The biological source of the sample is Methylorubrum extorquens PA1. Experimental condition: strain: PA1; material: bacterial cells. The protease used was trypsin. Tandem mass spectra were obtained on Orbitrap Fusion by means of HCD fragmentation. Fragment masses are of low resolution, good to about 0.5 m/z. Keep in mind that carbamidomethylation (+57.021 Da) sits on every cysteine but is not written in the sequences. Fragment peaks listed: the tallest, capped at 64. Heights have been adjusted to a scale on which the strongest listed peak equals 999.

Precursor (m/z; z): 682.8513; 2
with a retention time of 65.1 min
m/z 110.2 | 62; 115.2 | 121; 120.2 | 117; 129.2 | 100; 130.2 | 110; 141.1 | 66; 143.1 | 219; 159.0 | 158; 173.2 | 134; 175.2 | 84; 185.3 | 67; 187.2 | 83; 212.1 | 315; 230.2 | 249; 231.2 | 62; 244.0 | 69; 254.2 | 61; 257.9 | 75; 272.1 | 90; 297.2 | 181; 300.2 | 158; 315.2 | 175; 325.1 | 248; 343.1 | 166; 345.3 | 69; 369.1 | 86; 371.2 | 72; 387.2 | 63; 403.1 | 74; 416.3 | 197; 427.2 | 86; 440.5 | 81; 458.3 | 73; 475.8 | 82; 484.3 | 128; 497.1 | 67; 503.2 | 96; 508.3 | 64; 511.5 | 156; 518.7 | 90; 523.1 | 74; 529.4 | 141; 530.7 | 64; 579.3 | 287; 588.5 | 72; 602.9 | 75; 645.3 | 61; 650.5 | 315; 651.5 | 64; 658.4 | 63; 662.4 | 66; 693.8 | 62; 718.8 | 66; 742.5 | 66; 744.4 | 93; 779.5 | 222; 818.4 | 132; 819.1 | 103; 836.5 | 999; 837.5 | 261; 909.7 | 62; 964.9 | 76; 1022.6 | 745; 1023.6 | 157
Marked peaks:
175.2,y1 +R
416.3,y3 +QI
579.3,y4 +Y
650.5,y5 +A
779.5,y6 +E
836.5,y7 +G
1022.6,y8 +W
143.1,b2 +AA
230.2,b3 +S
343.1,b4 +L
529.4,b5 +W
602.9,y10-H2O(2+)
212.1,b3-H2O
115.2,a2
315.2,a4
651.5,y5+i
837.5,y7+i
1023.6,y8+i
Peptide candidates: {"AASLWGEAYQIR": "near certain"}
Monoisotopic mass: 1363.6884 Da; Intensity explained: 53%; Bond coverage: 9 of 11; Precursor neutral mass: 1363.688 Da; Order not fixed by the main ion series: Q10-I11